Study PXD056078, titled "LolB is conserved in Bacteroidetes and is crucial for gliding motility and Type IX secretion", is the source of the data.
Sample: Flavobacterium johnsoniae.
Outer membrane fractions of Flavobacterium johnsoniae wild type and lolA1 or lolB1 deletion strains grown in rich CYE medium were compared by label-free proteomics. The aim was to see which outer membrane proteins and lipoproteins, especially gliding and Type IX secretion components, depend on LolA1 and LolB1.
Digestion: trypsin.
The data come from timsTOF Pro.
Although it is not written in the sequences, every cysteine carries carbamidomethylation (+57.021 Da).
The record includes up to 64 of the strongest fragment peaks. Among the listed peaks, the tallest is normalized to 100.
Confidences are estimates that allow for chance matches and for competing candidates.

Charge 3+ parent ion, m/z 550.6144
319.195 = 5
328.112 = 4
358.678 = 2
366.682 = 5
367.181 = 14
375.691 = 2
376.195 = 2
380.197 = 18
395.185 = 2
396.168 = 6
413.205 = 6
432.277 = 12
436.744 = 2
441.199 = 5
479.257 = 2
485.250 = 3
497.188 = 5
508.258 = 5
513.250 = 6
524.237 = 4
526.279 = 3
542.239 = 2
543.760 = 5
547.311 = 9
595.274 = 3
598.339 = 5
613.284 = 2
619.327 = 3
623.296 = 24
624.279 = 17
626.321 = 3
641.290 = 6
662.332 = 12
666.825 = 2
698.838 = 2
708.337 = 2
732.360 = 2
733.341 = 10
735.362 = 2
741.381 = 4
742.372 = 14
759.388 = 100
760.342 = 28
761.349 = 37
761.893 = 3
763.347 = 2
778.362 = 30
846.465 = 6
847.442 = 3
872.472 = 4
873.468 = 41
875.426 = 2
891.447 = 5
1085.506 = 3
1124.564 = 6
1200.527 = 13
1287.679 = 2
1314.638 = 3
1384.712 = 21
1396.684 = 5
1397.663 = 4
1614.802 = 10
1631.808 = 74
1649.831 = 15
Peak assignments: 319.20 y3 | 328.11 internal PDD | 380.20 y7²⁺ | 395.19 b3-H2O | 396.17 b3-NH3 | 432.28 y4 | 436.74 y8²⁺ | 441.20 internal LPDD | 508.26 b4-H2O | 526.28 b4 | 543.76 b9-NH3²⁺ | 547.31 y5 | 613.28 internal PDDITA | 619.33 y11²⁺ | 623.30 b5-H2O | 624.28 b5-NH3 | 662.33 y6 | 708.34 b12-NH3²⁺ | 741.38 y7-H2O | 742.37 y7-NH3 | 759.39 y7 | 760.34 b6-H2O | 761.35 b6-NH3 | 778.36 b6 | 872.47 y8 | 891.45 b7 | 1085.51 b9-H2O | 1124.56 y10 | 1200.53 b10-H2O | 1384.71 y12 | 1649.83 parent
Top hit: QHFIDHLPDDITAK
Match confidence: secure
PTMs: none | Explained intensity: 63% | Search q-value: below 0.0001 | Protein's organism: Flavobacterium johnsoniae | Neutral mass: 1648.821 Da | Order not fixed by the main ion series: Q1-H2, D5-H6, T12-K14